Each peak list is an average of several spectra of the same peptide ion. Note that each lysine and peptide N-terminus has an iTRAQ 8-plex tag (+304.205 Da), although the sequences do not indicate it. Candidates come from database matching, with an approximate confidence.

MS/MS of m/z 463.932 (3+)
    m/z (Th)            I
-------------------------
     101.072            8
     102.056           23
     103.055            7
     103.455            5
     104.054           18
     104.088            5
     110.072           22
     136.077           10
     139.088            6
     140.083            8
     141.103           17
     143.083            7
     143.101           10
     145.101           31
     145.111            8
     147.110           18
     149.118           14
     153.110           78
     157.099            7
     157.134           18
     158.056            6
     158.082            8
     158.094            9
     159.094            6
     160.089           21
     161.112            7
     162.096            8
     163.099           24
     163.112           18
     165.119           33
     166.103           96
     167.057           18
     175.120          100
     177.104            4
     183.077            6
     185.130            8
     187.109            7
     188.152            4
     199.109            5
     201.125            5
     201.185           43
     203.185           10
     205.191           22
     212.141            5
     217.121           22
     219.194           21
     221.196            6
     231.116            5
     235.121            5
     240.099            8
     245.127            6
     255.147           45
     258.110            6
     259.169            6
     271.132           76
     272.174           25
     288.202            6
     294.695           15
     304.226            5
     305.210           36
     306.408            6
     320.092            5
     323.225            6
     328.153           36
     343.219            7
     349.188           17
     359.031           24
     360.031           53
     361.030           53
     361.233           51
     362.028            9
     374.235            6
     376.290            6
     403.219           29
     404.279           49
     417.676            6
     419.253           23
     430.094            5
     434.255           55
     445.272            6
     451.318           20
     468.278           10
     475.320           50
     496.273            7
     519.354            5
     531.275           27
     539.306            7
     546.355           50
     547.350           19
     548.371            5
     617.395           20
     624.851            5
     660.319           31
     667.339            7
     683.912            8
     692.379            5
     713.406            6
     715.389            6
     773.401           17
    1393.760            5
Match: VAAALEQMPR [very high]
Molecular formula: C53[13C]7H104N17[15N]O17S
Theoretical neutral mass: 1388.7753 Da
Matched intensity: 30%
Cleavages seen: 9 of 9
Taxon: Escherichia coli
Peak identities:
* 101.072 = Q immonium
* 102.056 = E immonium
* 104.054 = M immonium
* 158.094 = y1-NH3
* 175.120 = y1
* 255.147 = y2-NH3
* 272.174 = y2
* 305.210 = cleaved tag
* 376.290 = a1
* 403.219 = y3
* 404.279 = b1
* 475.320 = b2
* 531.275 = y4
* 546.355 = b3
* 547.350 = b3 13C
* 617.395 = b4
* 660.319 = y5
* 773.401 = y6

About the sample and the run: Biological source: Escherichia coli. The technique used to fragment the peptides was HCD.